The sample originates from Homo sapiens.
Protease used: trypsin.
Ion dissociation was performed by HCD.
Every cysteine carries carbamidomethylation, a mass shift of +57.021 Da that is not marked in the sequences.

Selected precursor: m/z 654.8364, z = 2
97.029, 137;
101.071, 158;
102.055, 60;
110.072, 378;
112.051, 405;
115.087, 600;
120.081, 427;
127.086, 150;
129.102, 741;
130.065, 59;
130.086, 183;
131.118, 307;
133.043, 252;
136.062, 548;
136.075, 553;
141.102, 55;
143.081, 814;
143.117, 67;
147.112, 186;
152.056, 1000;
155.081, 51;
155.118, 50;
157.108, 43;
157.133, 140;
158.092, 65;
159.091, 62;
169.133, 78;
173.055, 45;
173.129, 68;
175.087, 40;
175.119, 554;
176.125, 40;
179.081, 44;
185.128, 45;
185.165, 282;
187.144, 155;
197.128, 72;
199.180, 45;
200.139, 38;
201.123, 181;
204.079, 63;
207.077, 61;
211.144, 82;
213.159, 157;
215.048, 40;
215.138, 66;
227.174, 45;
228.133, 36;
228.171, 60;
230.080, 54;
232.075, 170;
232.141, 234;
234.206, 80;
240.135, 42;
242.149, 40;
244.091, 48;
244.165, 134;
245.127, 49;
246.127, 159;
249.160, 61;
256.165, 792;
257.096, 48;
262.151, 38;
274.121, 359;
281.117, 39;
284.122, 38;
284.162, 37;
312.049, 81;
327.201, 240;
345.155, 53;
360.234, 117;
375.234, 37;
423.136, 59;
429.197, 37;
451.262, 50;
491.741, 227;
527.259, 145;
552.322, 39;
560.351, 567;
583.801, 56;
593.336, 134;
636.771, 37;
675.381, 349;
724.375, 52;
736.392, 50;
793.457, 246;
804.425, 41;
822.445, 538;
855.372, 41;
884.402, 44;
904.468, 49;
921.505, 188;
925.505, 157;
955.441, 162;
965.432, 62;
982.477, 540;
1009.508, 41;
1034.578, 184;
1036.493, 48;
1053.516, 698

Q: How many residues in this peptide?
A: A total of 11 residues.

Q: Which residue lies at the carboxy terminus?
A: It is arginine (R).

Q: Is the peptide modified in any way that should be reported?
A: Yes, the peptide carries carbamylation on the N-terminus.

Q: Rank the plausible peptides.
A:
- (carb)-VIACFDSLKGR - 0.90

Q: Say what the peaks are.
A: {"115.087": "a1+", "120.081": "immonium F", "133.043": "immonium C(cam)", "143.081": "b1+", "157.108": "y1-H2O+", "157.133": "internal-IA-CO", "158.092": "y1-NH3+", "173.129": "internal-SL-CO", "175.119": "y1+", "185.128": "internal-IA", "201.123": "internal-SL", "204.079": "internal-AC-CO", "228.171": "a2+", "232.075": "internal-AC", "232.141": "y2+", "256.165": "b2+", "327.201": "b3+", "360.234": "y3+", "423.136": "internal-CFD", "491.741": "y8++", "527.259": "y9++", "560.351": "y5+", "583.801": "y10++", "675.381": "y6+", "822.445": "y7+", "982.477": "y8+", "1036.493": "y9-NH3+", "1053.516": "y9+"}

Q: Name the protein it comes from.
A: Muscleblind-like protein 1 (MBNL1, Q9NR56), residues 50 to 60; number of other genes with the same peptide: 1.

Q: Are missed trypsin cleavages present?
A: Yes: after K9 (1 in all).

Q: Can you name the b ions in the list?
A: b1, b2 and b3.